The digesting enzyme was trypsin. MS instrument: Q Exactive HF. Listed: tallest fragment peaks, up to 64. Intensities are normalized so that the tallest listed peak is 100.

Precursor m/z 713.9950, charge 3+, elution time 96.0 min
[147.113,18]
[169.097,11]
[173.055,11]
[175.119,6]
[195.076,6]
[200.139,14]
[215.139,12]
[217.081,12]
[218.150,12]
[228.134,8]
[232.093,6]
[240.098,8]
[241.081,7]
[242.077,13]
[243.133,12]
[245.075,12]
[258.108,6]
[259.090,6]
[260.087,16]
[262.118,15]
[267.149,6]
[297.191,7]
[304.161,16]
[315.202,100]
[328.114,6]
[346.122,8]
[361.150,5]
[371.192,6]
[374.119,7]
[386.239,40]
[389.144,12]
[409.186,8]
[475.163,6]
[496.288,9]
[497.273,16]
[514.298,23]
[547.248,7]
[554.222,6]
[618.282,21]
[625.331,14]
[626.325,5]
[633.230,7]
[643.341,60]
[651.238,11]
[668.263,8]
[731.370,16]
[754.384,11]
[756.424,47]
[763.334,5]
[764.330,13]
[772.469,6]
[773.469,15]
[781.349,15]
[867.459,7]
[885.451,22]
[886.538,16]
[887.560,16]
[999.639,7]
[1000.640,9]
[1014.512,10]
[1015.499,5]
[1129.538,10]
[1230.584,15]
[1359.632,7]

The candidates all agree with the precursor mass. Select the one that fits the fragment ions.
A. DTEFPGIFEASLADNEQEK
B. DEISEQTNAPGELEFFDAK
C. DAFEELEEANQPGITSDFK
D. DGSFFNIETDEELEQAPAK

Candidate D: DGSFFNIETDEELEQAPAK. How many b and y ions does each candidate match? 3 for A, 3 for B, 1 for C and 16 for D.

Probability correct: 0.99
Marked peaks:
- y1, 147.113
- y2, 218.150
- y3, 315.202
- y4, 386.239
- y5, 514.298
- y6, 643.341
- y7, 756.424
- y9, 1014.512
- y10, 1129.538
- y11, 1230.584
- y12, 1359.632
- b2, 173.055
- b3, 260.087
- b5, 554.222
- b6, 668.263
- b7, 781.349
- y2-H2O, 200.139
- y3-H2O, 297.191
- y5-NH3, 497.273
- y6-H2O, 625.331
- y8-H2O, 867.459
- b3-H2O, 242.077
- b4-H2O, 389.144
- b6-NH3, 651.238
- b7-H2O, 763.334
- b7-NH3, 764.330
- a3, 232.093
- internal AP, 169.097
- internal IE-CO, 215.139
- internal TD, 217.081
- internal NI, 228.134
- internal EQ-H2O, 240.098
- internal EE-H2O, 241.081
- internal IE, 243.133
- internal DE, 245.075
- internal EQ, 258.108
- internal EE, 259.090
- internal FN, 262.118
- internal ETD-H2O, 328.114
- internal ETD, 346.122
- internal LEQ, 371.192
- internal DEE, 374.119
- internal FFN, 409.186
- internal ETDE, 475.163